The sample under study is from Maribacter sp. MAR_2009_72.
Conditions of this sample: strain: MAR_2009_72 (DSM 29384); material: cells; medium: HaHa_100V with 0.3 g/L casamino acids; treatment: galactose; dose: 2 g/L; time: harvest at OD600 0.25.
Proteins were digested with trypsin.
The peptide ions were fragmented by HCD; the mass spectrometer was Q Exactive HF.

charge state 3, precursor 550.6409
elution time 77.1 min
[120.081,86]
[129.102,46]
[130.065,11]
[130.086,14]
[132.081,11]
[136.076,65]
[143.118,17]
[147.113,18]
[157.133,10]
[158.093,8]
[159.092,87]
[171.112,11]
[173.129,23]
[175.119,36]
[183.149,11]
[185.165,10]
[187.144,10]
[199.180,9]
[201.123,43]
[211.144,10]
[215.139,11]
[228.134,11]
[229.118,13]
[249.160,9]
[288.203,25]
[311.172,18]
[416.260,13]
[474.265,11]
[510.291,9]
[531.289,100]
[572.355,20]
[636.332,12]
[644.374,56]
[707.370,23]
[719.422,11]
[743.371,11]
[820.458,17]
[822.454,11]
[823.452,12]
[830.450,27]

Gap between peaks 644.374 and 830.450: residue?
Difference 186.076, in line with tryptophan (W) (residue mass 186.079).

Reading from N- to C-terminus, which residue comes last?
Residue: arginine (R).

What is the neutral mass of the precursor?
The m/z less the proton mass (1.00728), all multiplied by 3, is 1648.901 Da.

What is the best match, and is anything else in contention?
PVNPDLALWLGGIER
How sure: 99%
Also possible: none

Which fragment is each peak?
internal LG-CO: 143.118
y1-NH3: 158.093
Imm-W: 159.092
internal LG: 171.112
y1: 175.119
internal DL-CO: 201.123
internal LGG: 228.134
internal DL: 229.118
b3: 311.172
y4: 474.265
internal PDLAL: 510.291
y5: 531.289
b6: 636.332
y6: 644.374
b7: 707.370
b8: 820.458
y7: 830.450

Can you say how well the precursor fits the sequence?
The theoretical m/z is 550.6385, which gives an error of +4.3 ppm.

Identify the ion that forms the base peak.
You are looking at y5 at m/z 531.289, which corresponds to the last 5 residues (GGIER), charge 1+.

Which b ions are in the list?
b3, b6, b7 and b8.

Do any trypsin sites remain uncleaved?
Missed cleavages: none.